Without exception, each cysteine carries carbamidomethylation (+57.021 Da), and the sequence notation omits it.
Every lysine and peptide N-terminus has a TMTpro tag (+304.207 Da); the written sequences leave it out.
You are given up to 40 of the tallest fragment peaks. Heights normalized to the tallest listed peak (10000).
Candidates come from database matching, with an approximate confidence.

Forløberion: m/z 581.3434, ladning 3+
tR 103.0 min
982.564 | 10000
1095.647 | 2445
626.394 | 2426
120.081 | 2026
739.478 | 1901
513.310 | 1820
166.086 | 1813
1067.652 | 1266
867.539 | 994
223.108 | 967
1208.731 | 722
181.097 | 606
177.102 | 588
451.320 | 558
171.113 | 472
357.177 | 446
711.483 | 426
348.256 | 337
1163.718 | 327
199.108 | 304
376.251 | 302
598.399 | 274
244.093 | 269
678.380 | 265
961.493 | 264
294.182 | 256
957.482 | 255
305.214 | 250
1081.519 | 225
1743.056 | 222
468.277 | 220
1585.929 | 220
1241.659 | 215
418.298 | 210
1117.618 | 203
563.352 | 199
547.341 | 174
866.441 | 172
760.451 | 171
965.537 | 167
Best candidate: AHLIQDLLPTLGF
Confidence in the match: confident
Other possibilities: none found
Explained intensity: 86%; Backbone bonds with an ion: 10 of 12; From protein: F-box only protein 7 (Fbxo7, Q68FS3); Protein positions: 28-40; Species: Rattus norvegicus; Precursor neutral mass: 1741.008 Da
Labelled peaks: 120.081 imm(F), 166.086 y1, 171.113 internal LG, 181.097 internal PT-H2O, 199.108 internal PT, 223.108 y2, 244.093 internal QD, 305.214 cleaved tag, 348.256 a1, 357.177 internal IQD, 376.251 b1, 513.310 b2, 598.399 a3, 626.394 b3, 711.483 a4, 739.478 b4, 867.539 b5, 965.537 b6-NH3, 982.564 b6, 1067.652 a7, 1095.647 b7, 1208.731 b8

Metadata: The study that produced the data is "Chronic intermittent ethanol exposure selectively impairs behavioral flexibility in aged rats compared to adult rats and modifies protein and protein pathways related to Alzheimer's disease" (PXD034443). Sample origin: Rattus norvegicus. Recorded for this sample: material: hippocampus; time: aged (70 weeks old at start); tmt mix: ethanol gavage and water gavage rats; fraction: 18. The digest was prepared with trypsin. Acquired on Q Exactive HF.